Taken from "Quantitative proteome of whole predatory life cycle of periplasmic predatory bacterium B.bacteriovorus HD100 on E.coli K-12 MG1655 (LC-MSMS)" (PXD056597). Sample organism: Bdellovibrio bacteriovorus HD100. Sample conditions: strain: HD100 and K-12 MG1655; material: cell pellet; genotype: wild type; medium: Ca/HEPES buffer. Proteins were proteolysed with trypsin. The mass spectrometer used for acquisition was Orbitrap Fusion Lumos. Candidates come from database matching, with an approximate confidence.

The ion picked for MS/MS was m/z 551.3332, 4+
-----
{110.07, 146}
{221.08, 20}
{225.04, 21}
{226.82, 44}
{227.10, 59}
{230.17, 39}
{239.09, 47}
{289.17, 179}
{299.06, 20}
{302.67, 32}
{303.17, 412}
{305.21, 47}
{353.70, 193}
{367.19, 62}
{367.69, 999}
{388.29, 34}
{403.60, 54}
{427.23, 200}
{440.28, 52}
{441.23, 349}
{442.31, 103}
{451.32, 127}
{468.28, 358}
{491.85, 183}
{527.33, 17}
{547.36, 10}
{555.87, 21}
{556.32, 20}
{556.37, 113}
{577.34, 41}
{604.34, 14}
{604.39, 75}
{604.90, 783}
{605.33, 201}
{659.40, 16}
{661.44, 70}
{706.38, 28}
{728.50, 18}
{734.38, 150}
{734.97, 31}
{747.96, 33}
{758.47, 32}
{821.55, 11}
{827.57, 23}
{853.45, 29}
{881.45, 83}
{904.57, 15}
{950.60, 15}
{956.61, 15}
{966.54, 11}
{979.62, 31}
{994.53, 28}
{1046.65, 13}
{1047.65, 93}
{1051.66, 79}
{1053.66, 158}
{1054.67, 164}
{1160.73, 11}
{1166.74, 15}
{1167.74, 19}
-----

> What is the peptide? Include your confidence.
[TMTpro]-YHEFLPEVK[TMTpro]K[TMTpro]
Posterior probability: 0.99

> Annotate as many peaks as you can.
367.69 is b3(2+), 604.90 is y5(2+), 303.17 is b2(2+), 468.28 is b1, 441.23 is b4(2+), 605.33 is b2, 491.85 is y3(2+), 734.38 is b3, 110.07 is imm(H), 451.32 is y1, 556.37 is y4(2+), 442.31 is y2(2+), 881.45 is b4, 661.44 is y6(2+), 227.10 is int. PE, 403.60 is y5(3+), 440.28 is a1, 305.21 is intact tag, 577.34 is a2, 758.47 is int. PEVK[TMTpro], 734.97 is y7(2+), 853.45 is a4, 706.38 is a3, 994.53 is b5, 966.54 is a5, 547.36 is y4-H2O(2+)

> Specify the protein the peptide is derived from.
Putative polyketide cyclase (Bd1923, Q6MLT2), residues 27 to 36.